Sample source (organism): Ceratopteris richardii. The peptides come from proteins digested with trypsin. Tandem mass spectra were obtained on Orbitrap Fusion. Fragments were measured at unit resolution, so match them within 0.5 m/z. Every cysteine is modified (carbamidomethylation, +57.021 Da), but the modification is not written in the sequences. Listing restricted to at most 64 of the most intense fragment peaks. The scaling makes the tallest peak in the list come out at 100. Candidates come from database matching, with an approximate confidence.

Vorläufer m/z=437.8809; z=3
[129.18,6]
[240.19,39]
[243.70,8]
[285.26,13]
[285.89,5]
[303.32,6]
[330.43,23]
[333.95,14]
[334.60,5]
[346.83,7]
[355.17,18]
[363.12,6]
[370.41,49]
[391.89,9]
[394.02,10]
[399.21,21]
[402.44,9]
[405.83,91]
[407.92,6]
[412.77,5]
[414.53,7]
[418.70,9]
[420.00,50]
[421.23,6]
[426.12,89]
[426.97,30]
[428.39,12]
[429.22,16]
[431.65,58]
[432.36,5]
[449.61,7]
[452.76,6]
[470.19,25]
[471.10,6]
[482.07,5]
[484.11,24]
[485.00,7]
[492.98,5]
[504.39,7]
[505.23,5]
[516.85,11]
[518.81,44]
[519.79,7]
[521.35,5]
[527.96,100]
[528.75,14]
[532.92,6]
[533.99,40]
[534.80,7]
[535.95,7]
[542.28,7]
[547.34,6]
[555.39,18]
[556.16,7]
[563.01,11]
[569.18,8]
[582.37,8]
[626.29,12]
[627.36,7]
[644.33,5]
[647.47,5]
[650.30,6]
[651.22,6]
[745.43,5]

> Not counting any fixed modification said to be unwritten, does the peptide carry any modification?
The answer is no.

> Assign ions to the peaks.
y4 = 470.19, y5++ = 285.26, y7++ = 370.41, y8++ = 405.83, y10++ = 527.96, b6 = 644.33, b10++ = 533.99, b2-H2O = 240.19, b3-H2O = 355.17, b4-H2O = 484.11, b6-H2O = 626.29, y5 or b11++ = 569.18, y4 13C = 471.10, b4-H2O 13C = 485.00, b6-H2O 13C = 627.36

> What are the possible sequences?
EQDEAAVVSHAR 99%

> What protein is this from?
acetyl-CoA C-acyltransferase (KP509_09G065900, A0A8T2U218), residues 209 to 220.

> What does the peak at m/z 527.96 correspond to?
The peak at m/z 527.96 belongs to y10++, i.e. the last 10 residues (DEAAVVSHAR), charge 2+.